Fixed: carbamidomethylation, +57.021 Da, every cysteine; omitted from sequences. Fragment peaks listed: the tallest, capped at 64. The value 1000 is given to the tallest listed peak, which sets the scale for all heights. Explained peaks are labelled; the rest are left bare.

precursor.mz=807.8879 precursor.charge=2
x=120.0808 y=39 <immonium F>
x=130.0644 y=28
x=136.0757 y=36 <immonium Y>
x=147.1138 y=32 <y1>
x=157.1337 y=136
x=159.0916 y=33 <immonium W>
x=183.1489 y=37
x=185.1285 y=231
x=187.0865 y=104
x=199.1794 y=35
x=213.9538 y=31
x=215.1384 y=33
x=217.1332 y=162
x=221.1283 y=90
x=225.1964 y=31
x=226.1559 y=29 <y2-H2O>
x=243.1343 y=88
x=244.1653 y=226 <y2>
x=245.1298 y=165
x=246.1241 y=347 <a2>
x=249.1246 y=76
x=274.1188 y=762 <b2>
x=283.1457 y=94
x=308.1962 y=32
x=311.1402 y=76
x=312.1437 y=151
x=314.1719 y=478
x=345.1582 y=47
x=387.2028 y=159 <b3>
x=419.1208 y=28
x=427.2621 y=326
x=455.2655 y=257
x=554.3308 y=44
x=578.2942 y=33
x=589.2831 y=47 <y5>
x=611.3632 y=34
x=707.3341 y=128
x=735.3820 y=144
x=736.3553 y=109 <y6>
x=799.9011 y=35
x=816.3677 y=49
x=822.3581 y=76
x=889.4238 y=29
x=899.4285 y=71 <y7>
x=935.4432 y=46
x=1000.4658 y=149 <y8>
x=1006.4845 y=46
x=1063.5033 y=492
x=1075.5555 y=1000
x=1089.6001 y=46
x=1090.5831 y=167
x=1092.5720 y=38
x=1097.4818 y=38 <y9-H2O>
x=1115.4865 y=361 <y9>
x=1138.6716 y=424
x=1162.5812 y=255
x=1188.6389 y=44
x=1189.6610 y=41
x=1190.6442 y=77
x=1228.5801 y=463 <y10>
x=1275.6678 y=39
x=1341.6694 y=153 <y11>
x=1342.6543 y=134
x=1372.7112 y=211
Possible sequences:
1. SWLLDTYFSEEPK (secure)
Elemental formula: C76H107N15O24 | Calculated monoisotopic mass: 1613.7613 Da | Error: -0.1 ppm | Bonds covered: 9 of 12 | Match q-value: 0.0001 | Neutral mass: 1613.761 Da

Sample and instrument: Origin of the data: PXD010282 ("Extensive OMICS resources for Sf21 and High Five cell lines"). The study's record names Spodoptera frugiperda and Trichoplusia ni. Recorded for this sample: strain: High Five; material: cells; extract: tryptic peptides, high pH reversed-phase prefractionated; method: MaxQuant Andromeda peak list, HCD FTMS. Digestion protease: trypsin. These are deconvoluted peaks, so an ion of higher charge, the precursor included, can appear at its 1+ m/z.